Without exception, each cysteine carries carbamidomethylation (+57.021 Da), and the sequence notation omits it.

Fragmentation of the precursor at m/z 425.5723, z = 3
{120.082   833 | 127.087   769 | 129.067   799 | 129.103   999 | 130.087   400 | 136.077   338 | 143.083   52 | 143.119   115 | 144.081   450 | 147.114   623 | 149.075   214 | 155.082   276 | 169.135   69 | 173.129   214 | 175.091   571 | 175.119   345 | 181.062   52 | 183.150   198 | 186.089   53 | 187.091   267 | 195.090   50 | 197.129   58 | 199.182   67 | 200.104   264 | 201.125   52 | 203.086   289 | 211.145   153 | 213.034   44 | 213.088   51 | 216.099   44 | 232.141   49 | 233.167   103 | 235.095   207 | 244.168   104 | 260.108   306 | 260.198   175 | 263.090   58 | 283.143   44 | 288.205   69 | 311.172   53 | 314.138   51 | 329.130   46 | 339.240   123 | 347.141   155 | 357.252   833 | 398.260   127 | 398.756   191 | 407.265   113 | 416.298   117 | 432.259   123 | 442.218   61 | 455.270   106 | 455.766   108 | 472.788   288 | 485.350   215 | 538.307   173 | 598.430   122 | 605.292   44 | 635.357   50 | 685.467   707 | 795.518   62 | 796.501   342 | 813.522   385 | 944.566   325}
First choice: GAAMMQSLKPIK
Estimated probability: 0.99
Elemental formula: C55H99N15O15S2 | Error: +5.0 ppm | Matched intensity: 65% | Precursor neutral mass: 1273.695 Da
Peak identities:
{120.082   833 ? | 127.087   769 ? | 129.067   799 b2 | 129.103   999 y1-H2O | 130.087   400 y1-NH3 | 136.077   338 ? | 143.083   52 internal AA | 143.119   115 ? | 144.081   450 ? | 147.114   623 y1 | 149.075   214 ? | 155.082   276 ? | 169.135   69 ? | 173.129   214 internal SL-CO | 175.091   571 internal AM-CO | 175.119   345 ? | 181.062   52 ? | 183.150   198 internal PI-CO | 186.089   53 ? | 187.091   267 ? | 195.090   50 ? | 197.129   58 ? | 199.182   67 ? | 200.104   264 b3 | 201.125   52 internal SL | 203.086   289 internal AM | 211.145   153 internal PI | 213.034   44 ? | 213.088   51 ? | 216.099   44 internal QS | 232.141   49 ? | 233.167   103 ? | 235.095   207 internal MM-CO | 244.168   104 ? | 260.108   306 internal MQ | 260.198   175 y2 | 263.090   58 internal MM | 283.143   44 ? | 288.205   69 ? | 311.172   53 ? | 314.138   51 ? | 329.130   46 internal MQS-H2O | 339.240   123 y3-H2O | 347.141   155 internal MQS | 357.252   833 y3 | 398.260   127 y7-H2O++ | 398.756   191 y7-NH3++ | 407.265   113 y7++ | 416.298   117 ? | 432.259   123 ? | 442.218   61 ? | 455.270   106 ? | 455.766   108 ? | 472.788   288 y8++ | 485.350   215 y4 | 538.307   173 y9++ | 598.430   122 y5 | 605.292   44 ? | 635.357   50 ? | 685.467   707 y6 | 795.518   62 y7-H2O | 796.501   342 y7-NH3 | 813.522   385 y7 | 944.566   325 y8}

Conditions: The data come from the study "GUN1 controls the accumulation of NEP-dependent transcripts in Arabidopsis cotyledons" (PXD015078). Source organism: Arabidopsis thaliana. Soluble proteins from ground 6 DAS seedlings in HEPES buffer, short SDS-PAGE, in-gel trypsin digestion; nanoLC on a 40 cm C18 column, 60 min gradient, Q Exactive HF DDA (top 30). Recorded for this sample: strain: Col-0; genotype: wild type; material: seedlings (cotyledons); treatment: lincomycin; time: 6 days after sowing; extract: soluble protein fraction. Proteins were subjected to digestion with trypsin.